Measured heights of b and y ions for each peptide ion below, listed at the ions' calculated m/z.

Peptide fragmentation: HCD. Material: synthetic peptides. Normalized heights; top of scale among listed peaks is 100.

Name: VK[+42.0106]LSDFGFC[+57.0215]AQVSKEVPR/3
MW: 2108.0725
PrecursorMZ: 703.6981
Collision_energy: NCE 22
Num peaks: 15
270.181 44 b2
272.172 1 y2
383.265 13 b3
470.297 2 b4
585.324 1 b5
587.306 2 y10^2
660.840 1 y11^2
689.351 11 y12^2
715.410 2 y6
762.885 8 y13^2
814.478 1 y7
820.398 6 y14^2
863.914 54 y15^2
920.457 100 y16^2
1005.509 3 y17^2

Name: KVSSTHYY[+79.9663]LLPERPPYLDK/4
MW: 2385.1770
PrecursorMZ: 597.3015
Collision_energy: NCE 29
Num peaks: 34
147.113 23 y1
228.171 2 b2
262.140 17 y2
320.674 5 b6^2
366.700 2 y6^2
372.201 2 y9^3
375.224 4 y3
402.206 2 b7^2
444.751 4 y7^2
503.282 2 b5
523.721 16 b8^2
552.271 4 b13^3
557.798 28 y9^2
580.263 18 b9^2
582.955 18 y13^3
584.622 2 b14^3
614.340 6 y10^2
628.641 9 y14^3
636.805 7 b10^2
640.341 9 b6
662.324 8 y15^3
670.882 5 y11^2
691.334 5 y16^3
720.345 100 y17^3
732.393 10 y6
747.364 11 b18^3
753.368 73 y18^3
792.397 13 y12^2
873.929 11 y13^2
942.458 6 y14^2
1006.487 4 b16^2
1114.589 13 y9
1159.518 4 b9
1272.602 5 b10

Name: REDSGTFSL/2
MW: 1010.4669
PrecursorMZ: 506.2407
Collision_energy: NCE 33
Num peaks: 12
132.102 51 y1
219.134 83 y2
286.151 2 b2
323.643 3 b6^2
366.202 3 y3
401.178 16 b3
440.693 5 b8^2
488.210 6 b4
545.231 20 b5
646.279 100 b6
793.348 84 b7
880.380 36 b8

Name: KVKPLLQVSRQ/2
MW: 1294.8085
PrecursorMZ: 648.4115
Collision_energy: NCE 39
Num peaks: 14
147.076 10 y1
228.171 13 b2
303.178 15 y2
356.266 4 b3
390.210 5 y3
470.782 6 y8^2
489.278 8 y4
534.830 8 y9^2
617.337 13 y5
730.421 18 y6
843.505 13 y7
940.557 100 y8
1068.652 13 y9
1167.721 4 y10

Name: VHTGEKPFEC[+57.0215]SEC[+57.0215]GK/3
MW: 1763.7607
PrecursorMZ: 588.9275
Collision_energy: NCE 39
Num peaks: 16
147.113 27 y1
204.134 31 y2
237.135 100 b2
338.182 9 b3
364.165 53 y3
493.208 11 y4
524.246 4 b5
557.221 6 y9^2
580.240 21 y5
621.268 6 y10^2
714.300 2 y12^2
740.270 22 y6
764.824 3 y13^2
869.313 21 y7
1016.381 15 y8
1113.434 36 y9

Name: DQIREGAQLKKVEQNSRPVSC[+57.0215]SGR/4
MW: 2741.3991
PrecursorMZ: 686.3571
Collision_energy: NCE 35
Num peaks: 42
175.119 18 y1
232.140 3 y2
244.093 20 b2
319.172 3 y3
357.177 2 b3
381.682 4 y7^2
385.693 3 b7^2
449.723 4 b8^2
459.732 2 y8^2
479.203 2 y4
503.248 3 y9^2
513.278 4 b4
535.271 13 y14^3
560.270 5 y10^2
566.235 7 y5
577.969 12 y15^3
615.664 4 y16^3
624.299 27 y11^2
634.359 18 b11^2
642.321 4 b5
658.350 9 y17^3
661.024 5 b17^3
683.894 9 b12^2
688.820 56 y12^2
699.342 4 b6
701.036 4 y19^3
738.355 100 y13^2
744.050 3 y20^3
748.415 3 b13^2
755.408 2 b20^3
762.356 26 y7
770.379 20 b7
796.084 2 y21^3
802.402 100 y14^2
812.444 1 b14^2
833.778 2 y22^3
866.450 29 y15^2
869.466 2 b15^2
898.438 28 b8
922.992 7 y16^2
1011.522 15 b9
1139.617 5 b10

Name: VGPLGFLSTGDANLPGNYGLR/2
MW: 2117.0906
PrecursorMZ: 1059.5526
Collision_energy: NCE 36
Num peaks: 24
157.097 2 b2
175.119 24 y1
254.150 20 b3
288.203 3 y2
345.224 9 y3
367.234 4 b4
424.255 7 b5
508.288 11 y4
571.324 8 b6
622.331 4 y5
679.352 8 y6
684.408 2 b7
776.405 100 y7
889.489 25 y8
1003.532 16 y9
1074.569 75 y10
1189.596 11 y11
1246.617 35 y12
1347.665 32 y13
1434.697 66 y14
1547.781 33 y15
1694.850 12 y16
1751.871 18 y17
1864.955 2 y18

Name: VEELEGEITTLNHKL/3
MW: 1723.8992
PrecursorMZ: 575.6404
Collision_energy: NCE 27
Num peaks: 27
132.102 8 y1
229.118 77 b2
260.197 10 y2
358.161 18 b3
363.219 4 y6^2
397.256 7 y3
413.743 7 y7^2
470.285 6 y8^2
471.245 4 b4
511.299 13 y4
534.806 2 y9^2
563.317 29 y10^2
600.288 2 b5
624.383 11 y5
627.838 37 y11^2
657.309 3 b6
684.380 38 y12^2
725.430 21 y6
748.901 100 y13^2
786.352 6 b7
813.423 54 y14^2
826.478 39 y7
939.562 17 y8
1068.605 4 y9
1125.626 19 y10
1254.669 7 y11
1367.753 1 y12